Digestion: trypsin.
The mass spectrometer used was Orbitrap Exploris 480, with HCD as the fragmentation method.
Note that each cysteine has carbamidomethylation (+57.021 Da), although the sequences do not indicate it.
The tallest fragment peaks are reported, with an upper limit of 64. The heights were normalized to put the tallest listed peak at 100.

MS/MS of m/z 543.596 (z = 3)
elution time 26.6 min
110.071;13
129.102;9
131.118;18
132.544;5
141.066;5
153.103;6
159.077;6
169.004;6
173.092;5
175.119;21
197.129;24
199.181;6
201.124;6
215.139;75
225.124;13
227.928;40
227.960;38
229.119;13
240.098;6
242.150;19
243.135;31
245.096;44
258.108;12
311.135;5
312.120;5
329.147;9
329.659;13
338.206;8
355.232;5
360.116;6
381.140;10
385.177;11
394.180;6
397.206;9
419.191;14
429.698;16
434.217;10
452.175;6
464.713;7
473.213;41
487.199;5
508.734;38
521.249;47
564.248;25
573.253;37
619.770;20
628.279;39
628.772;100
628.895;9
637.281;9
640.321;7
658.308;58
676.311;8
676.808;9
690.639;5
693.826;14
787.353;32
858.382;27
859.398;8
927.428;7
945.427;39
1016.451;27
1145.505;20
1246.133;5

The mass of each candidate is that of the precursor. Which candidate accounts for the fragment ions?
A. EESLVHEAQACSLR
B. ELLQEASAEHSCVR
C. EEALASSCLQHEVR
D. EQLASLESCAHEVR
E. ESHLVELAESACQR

Result: B, ELLQEASAEHSCVR. b and y ion matches: 1 for A, 18 for B, 1 for C, 4 for D and 1 for E.

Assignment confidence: secure, 99%
Peak identities: 110.071 imm H; 141.066 int AS-H2O; 159.077 int AS; 175.119 y1; 215.139 a2; 225.124 b2-H2O; 240.098 int QE-H2O; 242.150 int LQ; 243.135 b2; 258.108 int QE; 311.135 int QEA-H2O; 329.147 int QEA; 329.659 y5 2+; 338.206 b3-H2O; 355.232 int LLQ; 385.177 y6-H2O 2+; 394.180 y6 2+; 429.698 y7 2+; 434.217 y3; 473.213 y8 2+; 508.734 y9 2+; 521.249 y4; 564.248 y10-H2O 2+; 573.253 y10 2+; 628.279 y11-H2O 2+; 628.772 y11-NH3 2+; 637.281 y11 2+; 658.308 y5; 693.826 y12 2+; 787.353 y6; 858.382 y7; 945.427 y8; 1016.451 y9; 1145.505 y10